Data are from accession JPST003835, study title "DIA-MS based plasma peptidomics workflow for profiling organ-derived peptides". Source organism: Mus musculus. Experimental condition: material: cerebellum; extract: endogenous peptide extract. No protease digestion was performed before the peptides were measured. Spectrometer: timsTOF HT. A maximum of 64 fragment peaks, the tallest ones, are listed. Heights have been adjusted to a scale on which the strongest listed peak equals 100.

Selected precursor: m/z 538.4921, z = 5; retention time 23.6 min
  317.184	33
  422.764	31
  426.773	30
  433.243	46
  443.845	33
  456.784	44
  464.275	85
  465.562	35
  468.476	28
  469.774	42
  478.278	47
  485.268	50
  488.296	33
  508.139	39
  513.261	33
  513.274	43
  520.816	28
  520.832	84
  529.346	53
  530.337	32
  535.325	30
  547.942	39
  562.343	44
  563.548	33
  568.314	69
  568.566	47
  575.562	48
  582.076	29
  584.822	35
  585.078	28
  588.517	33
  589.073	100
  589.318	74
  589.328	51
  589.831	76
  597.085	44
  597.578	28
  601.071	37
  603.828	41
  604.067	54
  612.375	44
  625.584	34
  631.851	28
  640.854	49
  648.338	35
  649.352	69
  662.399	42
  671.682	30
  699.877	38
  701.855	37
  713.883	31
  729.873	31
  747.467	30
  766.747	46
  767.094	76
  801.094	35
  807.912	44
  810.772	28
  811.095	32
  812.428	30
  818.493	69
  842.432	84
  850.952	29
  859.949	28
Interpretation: ALRFTTKHLNDESTSKQIRAMLQ
Match probability: 90%
PTMs: none
Formula: C115H194N36O36S
Bond coverage: 7 of 22
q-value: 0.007
From protein: CYFIP-related Rac1 interactor A (Cyria, Q8BHZ0)
Position in protein: 301-323
Precursor neutral mass: 2687.424 Da
Peaks accounted for: 631.851 y11 2+, 488.296 b4, 818.493 b7, 478.278 b8 2+, 649.352 b11 2+, 433.243 b11 3+, 713.883 b12 2+, 807.912 b14 2+, 766.747 b20 3+, 842.432 b15-H2O 2+